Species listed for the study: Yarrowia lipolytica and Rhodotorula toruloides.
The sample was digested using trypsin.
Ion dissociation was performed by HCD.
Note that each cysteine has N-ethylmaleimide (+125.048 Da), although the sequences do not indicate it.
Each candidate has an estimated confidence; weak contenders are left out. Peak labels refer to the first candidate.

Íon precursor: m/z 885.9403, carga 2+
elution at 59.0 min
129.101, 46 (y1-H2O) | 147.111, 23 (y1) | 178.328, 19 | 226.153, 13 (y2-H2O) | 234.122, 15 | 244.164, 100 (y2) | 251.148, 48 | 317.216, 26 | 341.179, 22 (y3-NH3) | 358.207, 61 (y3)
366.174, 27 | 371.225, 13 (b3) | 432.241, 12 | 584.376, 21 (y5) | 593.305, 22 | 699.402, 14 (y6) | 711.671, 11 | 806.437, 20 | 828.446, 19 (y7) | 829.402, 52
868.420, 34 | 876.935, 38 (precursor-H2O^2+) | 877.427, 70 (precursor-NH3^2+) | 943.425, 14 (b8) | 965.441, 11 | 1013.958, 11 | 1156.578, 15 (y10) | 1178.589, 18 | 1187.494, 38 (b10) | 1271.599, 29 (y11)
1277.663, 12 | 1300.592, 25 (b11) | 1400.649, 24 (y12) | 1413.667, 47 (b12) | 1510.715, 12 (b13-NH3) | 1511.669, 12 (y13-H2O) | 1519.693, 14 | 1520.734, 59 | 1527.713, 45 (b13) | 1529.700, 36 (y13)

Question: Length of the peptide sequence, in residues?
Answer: The peptide is 15 residues long.

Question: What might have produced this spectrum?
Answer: KLEEDDNVEDLINPK
Estimated probability: 99%
Close rivals: none found

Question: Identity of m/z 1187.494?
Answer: The signal at m/z 1187.494 is annotated b10: the first 10 residues (KLEEDDNVED), charge 1+.

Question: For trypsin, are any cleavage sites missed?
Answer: 1 altogether: after K1.

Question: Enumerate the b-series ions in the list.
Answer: b3, b8, b10, b11, b12 and b13.

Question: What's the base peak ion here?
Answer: m/z 244.164 corresponds to y2, i.e. the last 2 residues (PK), charge 1+.